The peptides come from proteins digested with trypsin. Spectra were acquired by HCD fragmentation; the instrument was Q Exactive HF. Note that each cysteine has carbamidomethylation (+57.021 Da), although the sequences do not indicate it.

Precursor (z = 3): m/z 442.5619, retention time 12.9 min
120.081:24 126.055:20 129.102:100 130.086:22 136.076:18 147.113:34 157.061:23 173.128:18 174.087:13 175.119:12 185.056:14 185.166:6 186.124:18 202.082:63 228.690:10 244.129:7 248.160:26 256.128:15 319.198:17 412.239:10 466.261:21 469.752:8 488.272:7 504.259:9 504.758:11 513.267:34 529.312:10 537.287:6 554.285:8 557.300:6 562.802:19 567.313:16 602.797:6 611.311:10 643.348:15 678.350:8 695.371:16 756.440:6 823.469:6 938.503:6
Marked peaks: y1 147.11, y2 248.16, y3 319.20, y4 466.26, y5 567.31, y6 695.37, y7 823.47, y7^2+ 412.24, y8 938.50, y8^2+ 469.75, y9^2+ 513.27, y10^2+ 562.80, b2 202.08, y1-18 129.10, y1-17 130.09, y6-17 678.35, y9-18^2+ 504.26, y9-17^2+ 504.76, y10-17^2+ 554.29, y11-17^2+ 611.31, b2-17 185.06, a2 174.09, int DK 244.13, immonium F 120.08
Hits:
#1 SNVSDKQTFATK - confident, 99%
Mods: none
Elemental formula: C56H92N16O21
Precursor mass error: +1.2 ppm
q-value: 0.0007
Precursor neutral mass: 1324.664 Da